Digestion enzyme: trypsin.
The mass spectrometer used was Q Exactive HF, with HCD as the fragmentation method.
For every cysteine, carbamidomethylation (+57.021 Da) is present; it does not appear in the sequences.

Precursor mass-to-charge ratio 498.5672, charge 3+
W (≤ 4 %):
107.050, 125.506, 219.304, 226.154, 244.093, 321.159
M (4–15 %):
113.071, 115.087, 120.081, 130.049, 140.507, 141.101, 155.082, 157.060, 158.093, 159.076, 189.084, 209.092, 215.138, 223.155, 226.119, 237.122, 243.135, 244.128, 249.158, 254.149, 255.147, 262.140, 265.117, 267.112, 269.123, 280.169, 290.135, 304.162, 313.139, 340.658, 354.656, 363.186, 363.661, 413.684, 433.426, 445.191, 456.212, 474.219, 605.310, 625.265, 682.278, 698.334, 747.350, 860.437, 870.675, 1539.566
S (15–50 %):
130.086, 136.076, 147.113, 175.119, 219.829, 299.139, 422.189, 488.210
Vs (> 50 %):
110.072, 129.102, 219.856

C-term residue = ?
K, lysine.

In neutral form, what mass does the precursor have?
It is 1492.680 Da, since (m/z − 1.00728) × 3 gives that value.

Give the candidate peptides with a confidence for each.
- ERSDHTYIETDK, probability 0.99

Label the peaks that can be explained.
110.072  Imm-H
129.102  y1-H2O
130.086  y1-NH3
136.076  Imm-Y
147.113  y1
215.138  IE-CO internal
237.122  TY-CO internal
243.135  IE internal
244.128  y2-H2O
262.140  y2
265.117  TY internal
269.123  b2-NH3
313.139  b5(2+)
354.656  b6-H2O(2+)
363.186  y3
363.661  b6(2+)
445.191  b7(2+)
474.219  y4-H2O
488.210  b4
605.310  y5
625.265  b5
747.350  precursor(2+)

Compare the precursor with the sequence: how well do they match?
Computed m/z 498.5671, giving +0.2 ppm error.

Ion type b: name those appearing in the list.
b4, b5, b6 and b7.

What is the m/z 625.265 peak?
You are looking at b5 at m/z 625.265, which corresponds to the first 5 residues (ERSDH), charge 1+.